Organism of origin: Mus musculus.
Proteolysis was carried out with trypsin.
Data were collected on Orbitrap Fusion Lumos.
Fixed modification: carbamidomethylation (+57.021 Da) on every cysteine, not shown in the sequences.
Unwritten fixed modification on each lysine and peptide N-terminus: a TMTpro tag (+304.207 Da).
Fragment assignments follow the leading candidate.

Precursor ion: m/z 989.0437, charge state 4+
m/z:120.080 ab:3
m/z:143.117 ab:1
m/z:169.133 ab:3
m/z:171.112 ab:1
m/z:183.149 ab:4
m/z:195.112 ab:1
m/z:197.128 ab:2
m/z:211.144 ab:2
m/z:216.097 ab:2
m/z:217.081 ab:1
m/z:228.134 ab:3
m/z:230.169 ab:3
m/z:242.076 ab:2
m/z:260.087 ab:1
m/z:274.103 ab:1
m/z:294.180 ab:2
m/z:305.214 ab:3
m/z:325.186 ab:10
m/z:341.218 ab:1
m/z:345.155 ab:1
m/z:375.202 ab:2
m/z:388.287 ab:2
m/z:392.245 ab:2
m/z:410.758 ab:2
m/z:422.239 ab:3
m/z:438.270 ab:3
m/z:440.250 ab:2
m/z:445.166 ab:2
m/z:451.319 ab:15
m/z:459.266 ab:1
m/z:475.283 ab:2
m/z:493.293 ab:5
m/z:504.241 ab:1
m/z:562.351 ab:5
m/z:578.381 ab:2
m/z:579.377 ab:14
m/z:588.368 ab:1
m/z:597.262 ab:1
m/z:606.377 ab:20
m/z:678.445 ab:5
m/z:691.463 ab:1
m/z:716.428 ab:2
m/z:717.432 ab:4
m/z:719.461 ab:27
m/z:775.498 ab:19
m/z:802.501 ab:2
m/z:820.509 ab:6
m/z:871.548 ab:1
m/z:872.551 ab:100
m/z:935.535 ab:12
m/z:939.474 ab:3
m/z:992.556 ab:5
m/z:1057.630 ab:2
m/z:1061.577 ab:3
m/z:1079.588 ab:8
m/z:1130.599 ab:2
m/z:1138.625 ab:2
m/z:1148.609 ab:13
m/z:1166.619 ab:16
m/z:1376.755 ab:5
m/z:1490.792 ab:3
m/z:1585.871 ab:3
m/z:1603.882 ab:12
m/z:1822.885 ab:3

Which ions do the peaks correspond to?
y1 +K 451.319
y2 +Q 579.377
y3 +V 678.445
y4 +P 775.498
y5 +P 872.551
y7 +GQ 1057.630
b1 +S 392.245
b2 +T 493.293
b3 +L 606.377
b4 +I 719.461
b5 +T 820.509
b6 +D 935.535
b7 +G 992.556
b8 +S 1079.588
b9 +S 1166.619
b11 +PI 1376.755
b12 +N 1490.792
b13 +L 1603.882
y2-NH3 562.351
b2-H2O 475.283
b3-H2O 588.368
b5-H2O 802.501
b8-H2O 1061.577
b9-H2O 1148.609
b13-H2O 1585.871
a3 578.381
a4 691.463
a9 1138.625
int(GL-CO) 143.117
int(PV-CO) 169.133
int(GL) 171.112
int(PI-CO) 183.149
int(PP) 195.112
int(PV) 197.128
int(PI) 211.144
int(NT) 216.097
int(TD) 217.081
int(IN) 228.134
int(DGS-H2O) 242.076
int(DGS) 260.087
int(TDG) 274.103
int(PPV) 294.180
int(PIN) 325.186
int(INL) 341.218
int(NLF) 375.202
int(QPPV) 422.239
int(PINL) 438.270
imm F 120.080
intact tag 305.214

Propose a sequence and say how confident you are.
STLITDGSSPINLFNTAFGLLGLGSDGQPPVQK
Est. probability: 99%

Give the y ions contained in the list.
y1, y2, y3, y4, y5 and y7.

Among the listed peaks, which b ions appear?
b1, b2, b3, b4, b5, b6, b7, b8, b9, b11, b12 and b13.